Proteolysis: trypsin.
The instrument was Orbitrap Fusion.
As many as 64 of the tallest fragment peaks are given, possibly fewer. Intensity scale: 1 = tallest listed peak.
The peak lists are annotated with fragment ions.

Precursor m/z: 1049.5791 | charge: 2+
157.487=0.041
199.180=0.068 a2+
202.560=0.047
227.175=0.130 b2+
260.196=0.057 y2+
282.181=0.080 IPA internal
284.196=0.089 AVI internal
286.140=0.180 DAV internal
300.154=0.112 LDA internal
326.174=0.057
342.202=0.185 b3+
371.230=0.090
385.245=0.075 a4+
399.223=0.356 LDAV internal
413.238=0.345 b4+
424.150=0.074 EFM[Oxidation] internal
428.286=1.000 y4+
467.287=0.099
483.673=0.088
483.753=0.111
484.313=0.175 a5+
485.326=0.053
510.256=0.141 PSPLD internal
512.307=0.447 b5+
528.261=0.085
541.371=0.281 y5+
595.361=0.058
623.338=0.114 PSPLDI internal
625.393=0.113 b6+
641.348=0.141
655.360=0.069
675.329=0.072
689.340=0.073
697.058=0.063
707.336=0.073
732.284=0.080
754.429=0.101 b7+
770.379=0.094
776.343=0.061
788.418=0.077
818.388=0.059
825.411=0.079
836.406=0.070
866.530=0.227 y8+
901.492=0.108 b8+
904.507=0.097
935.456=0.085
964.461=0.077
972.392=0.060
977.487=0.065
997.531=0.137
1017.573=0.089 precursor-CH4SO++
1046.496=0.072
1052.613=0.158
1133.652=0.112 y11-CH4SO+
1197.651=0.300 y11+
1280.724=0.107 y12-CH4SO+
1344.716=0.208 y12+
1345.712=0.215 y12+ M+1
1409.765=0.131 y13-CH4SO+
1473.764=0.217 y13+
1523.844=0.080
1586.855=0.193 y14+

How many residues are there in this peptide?
19 residues long.

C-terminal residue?
Residue: lysine (K).

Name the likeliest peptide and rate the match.
LLDAVIEFM[Oxidation]PSPLDIPAIK (prob. 0.99)

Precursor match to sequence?
The deviation from the calculated m/z of 1049.5789 is +0.2 ppm.

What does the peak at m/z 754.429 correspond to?
m/z 754.429: b7+, the first 7 residues (LLDAVIE), charge 1+.

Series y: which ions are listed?
y2, y4, y5, y8, y11, y12, y13 and y14.